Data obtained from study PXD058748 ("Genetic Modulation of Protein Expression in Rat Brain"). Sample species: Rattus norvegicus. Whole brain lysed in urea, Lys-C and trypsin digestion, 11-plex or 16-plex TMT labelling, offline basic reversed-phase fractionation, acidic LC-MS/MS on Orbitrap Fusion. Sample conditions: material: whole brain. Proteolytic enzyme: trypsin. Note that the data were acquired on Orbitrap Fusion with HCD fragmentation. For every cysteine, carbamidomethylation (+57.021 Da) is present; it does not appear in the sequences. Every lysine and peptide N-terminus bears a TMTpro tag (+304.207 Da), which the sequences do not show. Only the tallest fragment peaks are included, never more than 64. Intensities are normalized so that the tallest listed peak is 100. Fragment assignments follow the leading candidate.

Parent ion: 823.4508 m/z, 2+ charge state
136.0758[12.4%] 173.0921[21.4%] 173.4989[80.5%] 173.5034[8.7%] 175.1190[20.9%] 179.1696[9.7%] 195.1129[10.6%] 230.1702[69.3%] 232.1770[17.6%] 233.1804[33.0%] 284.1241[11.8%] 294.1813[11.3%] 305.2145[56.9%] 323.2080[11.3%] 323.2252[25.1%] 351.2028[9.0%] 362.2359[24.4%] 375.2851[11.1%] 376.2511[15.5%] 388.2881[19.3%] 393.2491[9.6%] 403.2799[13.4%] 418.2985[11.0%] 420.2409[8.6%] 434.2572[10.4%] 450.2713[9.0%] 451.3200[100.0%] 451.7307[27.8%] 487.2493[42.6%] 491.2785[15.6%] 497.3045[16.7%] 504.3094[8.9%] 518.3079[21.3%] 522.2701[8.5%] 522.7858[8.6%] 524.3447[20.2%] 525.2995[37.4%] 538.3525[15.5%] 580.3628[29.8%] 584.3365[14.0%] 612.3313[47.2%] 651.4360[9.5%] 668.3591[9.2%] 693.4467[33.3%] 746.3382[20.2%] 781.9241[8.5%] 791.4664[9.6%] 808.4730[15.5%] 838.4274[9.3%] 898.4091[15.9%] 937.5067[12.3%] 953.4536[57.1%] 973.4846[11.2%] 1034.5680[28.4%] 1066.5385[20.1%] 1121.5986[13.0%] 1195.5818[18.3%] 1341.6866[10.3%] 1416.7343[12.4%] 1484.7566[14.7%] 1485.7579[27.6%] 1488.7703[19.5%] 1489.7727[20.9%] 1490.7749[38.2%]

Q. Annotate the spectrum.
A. 451.3200 (y1); 580.3628 (y2); 693.4467 (y3); 808.4730 (y4); 1034.5680 (y6); 1121.5986 (y7); 362.2359 (b1); 525.2995 (b2); 612.3313 (b3); 838.4274 (b5); 953.4536 (b6); 1066.5385 (b7); 1195.5818 (b8); 497.3045 (a2); 584.3365 (a3); 136.0758 (imm(Y)); 305.2145 (whole tag)

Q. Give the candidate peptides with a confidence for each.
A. GYSPEDLEK
Match confidence: confident
Lower-ranked matches: none

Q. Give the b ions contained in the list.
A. b1, b2, b3, b5, b6, b7 and b8.

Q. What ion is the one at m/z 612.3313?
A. m/z 612.3313 is b3: the first 3 residues (GYS), charge 1+.

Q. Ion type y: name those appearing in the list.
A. y1, y2, y3, y4, y6 and y7.